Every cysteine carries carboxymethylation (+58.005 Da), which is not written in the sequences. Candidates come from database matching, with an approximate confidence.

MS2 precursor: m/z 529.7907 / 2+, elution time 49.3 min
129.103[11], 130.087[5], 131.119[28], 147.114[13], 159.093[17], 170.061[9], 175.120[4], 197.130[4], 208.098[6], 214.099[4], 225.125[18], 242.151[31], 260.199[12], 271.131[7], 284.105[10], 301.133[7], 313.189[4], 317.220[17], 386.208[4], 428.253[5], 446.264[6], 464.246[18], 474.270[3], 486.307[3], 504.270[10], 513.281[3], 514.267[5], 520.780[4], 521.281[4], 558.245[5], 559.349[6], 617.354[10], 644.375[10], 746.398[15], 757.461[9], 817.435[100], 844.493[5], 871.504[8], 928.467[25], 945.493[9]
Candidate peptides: {"LQAEIES(fo)IK": 0.85}
Formula: C46H79N11O17
Theoretical neutral mass: 1057.5655 Da
Explained intensity: 60%
Backbone bonds with an ion: 7 of 8
Measured neutral mass: 1057.567 Da
Stretches of unproven order: E6-S7
Explained peaks: 129.103 = y1-H2O+, 130.087 = y1-NH3+, 147.114 = y1+, 225.125 = b2-NH3+, 242.151 = b2+, 260.199 = y2+, 313.189 = b3+, 464.246 = y8-H2O++, 504.270 = y4+, 521.281 = precursor-NH3++, 617.354 = y5+, 746.398 = y6+, 817.435 = y7+, 928.467 = y8-NH3+, 945.493 = y8+

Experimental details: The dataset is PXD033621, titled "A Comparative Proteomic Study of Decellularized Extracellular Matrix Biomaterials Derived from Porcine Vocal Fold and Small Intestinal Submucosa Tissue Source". Species sampled: Sus scrofa. Conditions of this sample: material: vocal fold; treatment: decellularized. The proteins underwent trypsin digestion. Run on Orbitrap Fusion.